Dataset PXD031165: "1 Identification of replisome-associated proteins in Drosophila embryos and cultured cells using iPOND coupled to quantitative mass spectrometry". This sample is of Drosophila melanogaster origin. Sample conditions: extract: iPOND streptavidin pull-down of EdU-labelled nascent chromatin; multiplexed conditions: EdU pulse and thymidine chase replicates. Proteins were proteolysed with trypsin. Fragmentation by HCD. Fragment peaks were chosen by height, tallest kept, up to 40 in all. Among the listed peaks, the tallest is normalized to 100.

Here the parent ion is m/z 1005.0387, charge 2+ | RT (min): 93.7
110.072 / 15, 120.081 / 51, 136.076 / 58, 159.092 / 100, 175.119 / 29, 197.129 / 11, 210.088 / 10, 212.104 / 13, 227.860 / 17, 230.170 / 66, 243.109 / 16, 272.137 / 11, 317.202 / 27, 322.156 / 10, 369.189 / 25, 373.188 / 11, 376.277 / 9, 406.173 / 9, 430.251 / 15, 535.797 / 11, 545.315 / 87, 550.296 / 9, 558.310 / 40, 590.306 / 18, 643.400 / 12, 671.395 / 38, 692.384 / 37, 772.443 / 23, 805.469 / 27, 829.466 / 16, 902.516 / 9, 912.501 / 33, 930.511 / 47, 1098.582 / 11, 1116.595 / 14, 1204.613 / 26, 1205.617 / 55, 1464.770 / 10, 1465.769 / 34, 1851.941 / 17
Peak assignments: {"y1": 175.12, "y5": 590.31, "y11": 1204.61, "y13": 1464.77, "b1": 317.20, "b3": 545.32, "b4": 692.38, "b5": 805.47, "b6": 902.52, "y2-NH3": 272.14, "y3-NH3": 369.19, "internal PGFA": 373.19, "imm(F)": 120.08, "intact tag": 230.17}
Hits:
1. (tmt)-SLDFLPGFALEGFPNR: 0.90
PTMs: a TMT 6/10/11-plex tag on the N-terminus
Chemical formula: C92[13C]4H142N21[15N]O25
Mass error: +0.4 ppm
Bond coverage: 7 of 15
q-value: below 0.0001